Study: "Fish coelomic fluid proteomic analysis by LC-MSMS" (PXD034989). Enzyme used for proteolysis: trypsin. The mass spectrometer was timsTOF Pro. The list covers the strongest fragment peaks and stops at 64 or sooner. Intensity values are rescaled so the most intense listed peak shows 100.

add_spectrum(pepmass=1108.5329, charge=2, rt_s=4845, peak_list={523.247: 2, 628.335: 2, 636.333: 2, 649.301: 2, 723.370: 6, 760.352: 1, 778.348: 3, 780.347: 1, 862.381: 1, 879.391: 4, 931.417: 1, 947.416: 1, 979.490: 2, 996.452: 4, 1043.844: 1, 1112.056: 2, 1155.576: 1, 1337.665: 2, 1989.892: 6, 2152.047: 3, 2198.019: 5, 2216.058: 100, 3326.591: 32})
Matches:
1. LLQM[Oxidation]M[Oxidation]ETPSPFSVSLFNDK 90%
Mods: oxidation on M4 and oxidation on M5; Chemical formula: C98H154N22O32S2; Precursor mass error: -1.3 ppm; Explained intensity: 69%; Bond coverage: 8 of 18; From protein: Low-density lipoprotein receptor-related protein 2-like isoform X2 (LOC113072713, A0A6P6MYQ4); Residues: 746-764; Observed mass: 2215.051 Da
What each peak is:
523.247 y4
636.333 y5
723.370 y6
1337.665 y12
931.417 y16²⁺
1989.892 y17
649.301 b5
778.348 b6
879.391 b7
2216.058 precursor